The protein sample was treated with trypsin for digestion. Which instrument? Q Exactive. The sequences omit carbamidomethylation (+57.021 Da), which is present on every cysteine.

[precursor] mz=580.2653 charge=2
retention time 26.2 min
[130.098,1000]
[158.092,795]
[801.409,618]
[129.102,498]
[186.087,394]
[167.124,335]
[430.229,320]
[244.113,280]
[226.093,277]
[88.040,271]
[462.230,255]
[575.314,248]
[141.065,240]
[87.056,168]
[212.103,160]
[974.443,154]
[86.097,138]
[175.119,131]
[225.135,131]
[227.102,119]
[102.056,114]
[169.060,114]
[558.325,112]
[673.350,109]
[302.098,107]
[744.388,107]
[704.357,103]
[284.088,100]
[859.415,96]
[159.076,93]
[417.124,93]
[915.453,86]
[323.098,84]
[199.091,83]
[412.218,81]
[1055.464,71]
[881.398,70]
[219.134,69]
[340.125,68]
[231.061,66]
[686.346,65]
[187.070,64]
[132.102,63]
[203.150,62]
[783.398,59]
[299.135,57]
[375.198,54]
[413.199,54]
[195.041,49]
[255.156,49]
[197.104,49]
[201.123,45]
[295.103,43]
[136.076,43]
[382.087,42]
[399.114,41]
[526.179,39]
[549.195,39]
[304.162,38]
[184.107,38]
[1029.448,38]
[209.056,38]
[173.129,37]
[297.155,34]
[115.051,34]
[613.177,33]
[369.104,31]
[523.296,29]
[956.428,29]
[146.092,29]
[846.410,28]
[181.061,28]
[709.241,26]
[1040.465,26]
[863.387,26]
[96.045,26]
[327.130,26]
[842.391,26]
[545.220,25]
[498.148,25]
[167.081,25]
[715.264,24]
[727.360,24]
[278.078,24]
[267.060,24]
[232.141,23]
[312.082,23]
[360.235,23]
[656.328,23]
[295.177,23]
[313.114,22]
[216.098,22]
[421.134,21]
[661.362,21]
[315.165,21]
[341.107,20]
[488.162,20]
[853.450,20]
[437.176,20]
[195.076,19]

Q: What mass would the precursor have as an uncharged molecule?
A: 1158.516 Da; that is (m/z − 1.00728) times 2.

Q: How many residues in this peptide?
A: A total of 11 residues.

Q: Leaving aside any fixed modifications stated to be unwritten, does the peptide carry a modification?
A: The answer is no.

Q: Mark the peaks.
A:
m/z 132.102: y1 +L
m/z 219.134: y2 +S
m/z 430.229: y4 +PN
m/z 558.325: y5 +K
m/z 673.350: y6 +D
m/z 744.388: y7 +A
m/z 859.415: y8 +D
m/z 974.443: y9 +D
m/z 186.087: b2 +NA
m/z 201.123: y2-H2O
m/z 315.165: y3-H2O
m/z 412.218: y4-H2O
m/z 413.199: y4-NH3
m/z 656.328: y6-NH3
m/z 727.360: y7-NH3
m/z 842.391: y8-NH3
m/z 956.428: y9-H2O
m/z 169.060: b2-NH3
m/z 284.088: b3-NH3
m/z 399.114: b4-NH3
m/z 87.056: a1
m/z 158.092: a2
m/z 299.135: int(PNS)
m/z 302.098: int(ADD)
m/z 417.124: int(DDAD)
m/z 86.097: imm(L/I)
m/z 88.040: imm(D)

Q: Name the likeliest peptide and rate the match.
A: NADDADKPNSL [0.99]
Looks chimeric with: ENNPELSAER/2 at m/z 579.77, with y1 175.119, y2 304.162, y3 375.198, y4 462.230, y5 575.314, y6 704.357, y7 801.409, y8 915.453